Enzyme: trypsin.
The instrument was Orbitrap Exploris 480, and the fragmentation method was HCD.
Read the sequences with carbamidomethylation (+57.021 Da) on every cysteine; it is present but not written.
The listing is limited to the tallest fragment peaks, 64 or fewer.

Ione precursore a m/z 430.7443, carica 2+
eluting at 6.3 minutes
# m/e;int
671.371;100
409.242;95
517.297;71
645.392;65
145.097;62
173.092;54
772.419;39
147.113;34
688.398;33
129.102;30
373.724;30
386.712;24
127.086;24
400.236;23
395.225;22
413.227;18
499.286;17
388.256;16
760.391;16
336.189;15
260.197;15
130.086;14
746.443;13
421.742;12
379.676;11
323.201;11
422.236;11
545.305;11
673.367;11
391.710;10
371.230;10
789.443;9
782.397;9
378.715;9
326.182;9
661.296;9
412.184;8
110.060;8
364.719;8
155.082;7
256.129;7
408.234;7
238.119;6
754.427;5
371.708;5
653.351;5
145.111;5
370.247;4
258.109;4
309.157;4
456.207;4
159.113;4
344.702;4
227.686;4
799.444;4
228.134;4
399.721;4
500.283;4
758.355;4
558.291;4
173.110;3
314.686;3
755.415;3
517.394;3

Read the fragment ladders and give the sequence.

From precursor m/z 430.7443 and charge 2+, the neutral mass comes to 859.474 Da.

Reading from the C-terminal end, the y series starts at water plus a proton (19.018):
y1 147.113: +128.095 = K
y2 260.197: +113.084 = L/I
y3 388.256: +128.059 = Q
y4 517.297: +129.041 = E
y5 688.398: +171.101 = K(+43.01)
y6 789.443: +101.045 = T
Step from the final y ion to the whole peptide (MH+): 71.04 = A

The peptide matched here is ATK[+43.0058]EQLK; its mass is calculated as 859.476 Da. The steps do not tell L from I, so the letters chosen there are not shown by the ladders.

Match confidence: 0.90
Ion assignments:
671.371 → y5-NH3
517.297 → y4
145.097 → a2
173.092 → b2
772.419 → y6-NH3
147.113 → y1
688.398 → y5
129.102 → y1-H2O
386.712 → y6-NH3²⁺
395.225 → y6²⁺
499.286 → y4-H2O
388.256 → y3
336.189 → y5-NH3²⁺
260.197 → y2
130.086 → y1-NH3
421.742 → prec-H2O²⁺
371.230 → y3-NH3
789.443 → y6
326.182 → b3-H2O
155.082 → b2-H2O
370.247 → y3-H2O
258.109 → int EQ
456.207 → b4-NH3
344.702 → y5²⁺